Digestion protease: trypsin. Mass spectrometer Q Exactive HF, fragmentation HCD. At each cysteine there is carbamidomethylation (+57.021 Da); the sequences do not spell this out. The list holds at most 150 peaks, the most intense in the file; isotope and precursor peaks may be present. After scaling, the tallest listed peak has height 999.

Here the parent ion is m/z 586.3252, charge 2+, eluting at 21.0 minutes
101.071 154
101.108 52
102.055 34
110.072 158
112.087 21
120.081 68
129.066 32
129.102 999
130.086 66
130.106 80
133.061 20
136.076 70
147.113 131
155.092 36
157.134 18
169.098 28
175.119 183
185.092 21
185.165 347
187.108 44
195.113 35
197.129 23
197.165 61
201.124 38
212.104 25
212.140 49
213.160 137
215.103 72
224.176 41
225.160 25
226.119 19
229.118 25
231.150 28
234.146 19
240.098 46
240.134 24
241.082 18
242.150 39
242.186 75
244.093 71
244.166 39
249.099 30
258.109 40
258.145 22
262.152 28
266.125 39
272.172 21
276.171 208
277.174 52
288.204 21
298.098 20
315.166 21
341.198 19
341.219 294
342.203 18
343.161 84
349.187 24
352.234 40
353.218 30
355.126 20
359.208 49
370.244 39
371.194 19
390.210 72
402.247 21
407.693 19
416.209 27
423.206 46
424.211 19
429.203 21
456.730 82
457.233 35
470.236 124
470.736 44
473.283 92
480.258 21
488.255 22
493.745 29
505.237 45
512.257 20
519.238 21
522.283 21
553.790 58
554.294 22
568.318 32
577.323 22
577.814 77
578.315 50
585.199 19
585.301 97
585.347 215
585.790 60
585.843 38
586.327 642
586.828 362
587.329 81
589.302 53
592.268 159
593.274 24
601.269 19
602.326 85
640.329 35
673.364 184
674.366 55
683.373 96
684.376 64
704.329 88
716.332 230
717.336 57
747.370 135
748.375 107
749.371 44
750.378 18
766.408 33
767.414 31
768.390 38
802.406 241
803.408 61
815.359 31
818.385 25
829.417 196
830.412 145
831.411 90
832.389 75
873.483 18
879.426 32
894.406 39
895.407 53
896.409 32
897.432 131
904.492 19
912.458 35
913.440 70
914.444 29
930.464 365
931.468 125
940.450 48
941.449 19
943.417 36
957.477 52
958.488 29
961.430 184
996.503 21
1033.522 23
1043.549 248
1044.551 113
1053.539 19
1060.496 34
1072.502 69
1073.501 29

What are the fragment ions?
  101.07 Q immonium
  101.11 a1
  102.06 E immonium
  112.09 R-NH3 immonium
  175.12 y1
  224.18 b2-H2O
  225.16 b2-NH3
  242.19 b2
  288.20 y2
  352.23 b3-H2O
  353.22 b3-NH3
  370.24 b3
  371.19 int. LQE
  402.25 y3
  456.73 y8-H2O^2
  457.23 y8-H2O^2 13C
  473.28 y4
  522.28 y9^2
  577.32 parent-H2O^2
  577.81 parent-NH3^2
  578.32 parent-NH3^2 13C
  586.33 parent^2
  586.83 parent^2 13C
  587.33 parent^2 13C2
  602.33 y5
  673.36 y6
  674.37 y6 13C
  802.41 y7
  803.41 y7 13C
  912.46 y8-H2O
  913.44 y8-NH3
  914.44 y8-NH3 13C
  930.46 y8
  931.47 y8 13C
  1043.55 y9
  1044.55 y9 13C

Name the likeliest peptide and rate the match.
{"KLQEAEANLR": "near certain"}
Likely interfering peptide: IVEQDTM(ox)PPK (2+), giving y1 147.11, b2 213.16, y2 244.17, y3 341.22, b3 342.20, y4 488.26, y5 589.30, y6 704.33, y7 832.39, y8 961.43, y9 1060.50